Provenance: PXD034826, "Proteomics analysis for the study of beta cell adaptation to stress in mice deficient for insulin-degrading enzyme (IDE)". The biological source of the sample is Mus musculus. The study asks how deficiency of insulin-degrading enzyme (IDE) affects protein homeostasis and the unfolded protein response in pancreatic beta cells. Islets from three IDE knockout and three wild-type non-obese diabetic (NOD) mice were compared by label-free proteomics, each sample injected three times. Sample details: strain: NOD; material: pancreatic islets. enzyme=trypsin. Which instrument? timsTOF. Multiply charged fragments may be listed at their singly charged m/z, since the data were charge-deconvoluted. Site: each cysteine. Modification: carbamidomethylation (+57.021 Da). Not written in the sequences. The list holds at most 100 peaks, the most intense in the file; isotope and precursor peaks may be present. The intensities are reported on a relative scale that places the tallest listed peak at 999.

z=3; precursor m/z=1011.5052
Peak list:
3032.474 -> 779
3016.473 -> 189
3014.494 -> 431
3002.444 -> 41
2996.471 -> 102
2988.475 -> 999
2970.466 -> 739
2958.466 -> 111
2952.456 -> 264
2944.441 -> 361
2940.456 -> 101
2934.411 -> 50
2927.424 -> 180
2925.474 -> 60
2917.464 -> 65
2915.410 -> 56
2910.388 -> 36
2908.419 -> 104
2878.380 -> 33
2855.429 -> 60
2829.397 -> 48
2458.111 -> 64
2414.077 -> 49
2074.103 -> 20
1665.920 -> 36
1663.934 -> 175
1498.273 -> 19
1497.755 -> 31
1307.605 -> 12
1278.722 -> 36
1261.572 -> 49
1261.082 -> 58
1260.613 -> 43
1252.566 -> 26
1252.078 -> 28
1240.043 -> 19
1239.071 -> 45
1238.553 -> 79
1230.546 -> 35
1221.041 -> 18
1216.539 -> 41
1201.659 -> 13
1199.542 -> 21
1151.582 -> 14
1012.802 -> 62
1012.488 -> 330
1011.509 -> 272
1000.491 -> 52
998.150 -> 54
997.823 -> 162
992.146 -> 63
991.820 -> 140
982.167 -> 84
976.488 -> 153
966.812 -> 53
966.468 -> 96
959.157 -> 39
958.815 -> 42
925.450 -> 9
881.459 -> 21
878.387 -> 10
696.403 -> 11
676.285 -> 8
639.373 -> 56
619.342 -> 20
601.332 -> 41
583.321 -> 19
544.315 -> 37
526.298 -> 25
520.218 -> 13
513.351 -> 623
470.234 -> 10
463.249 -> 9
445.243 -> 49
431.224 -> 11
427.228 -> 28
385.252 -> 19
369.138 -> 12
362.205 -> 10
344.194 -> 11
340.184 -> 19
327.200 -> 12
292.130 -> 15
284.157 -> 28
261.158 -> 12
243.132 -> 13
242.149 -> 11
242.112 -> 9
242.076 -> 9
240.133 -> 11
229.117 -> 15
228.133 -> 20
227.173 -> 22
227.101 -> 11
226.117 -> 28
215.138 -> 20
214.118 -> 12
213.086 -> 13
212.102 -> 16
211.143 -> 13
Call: DGSASGTTLLEALDCILPPTRPTDKPLR, carrying a calcium ion in place of two protons (+37.947 Da) at an undetermined site, probability 40%
Measured neutral mass: 3031.494 Da
Fragment ions:
  3032.474 precursor
  513.351 y(4)
  1011.509 precursor³⁺
  1663.934 y(14)
  639.373 y(11)²⁺
  1252.078 b(24)-NH3²⁺
  1252.566 b(24)-NH3²⁺ M+1
  881.459 y(15)-NH3²⁺
  2074.103 y(18)-H2O
  385.252 y(3)
  1201.659 y(21)-NH3²⁺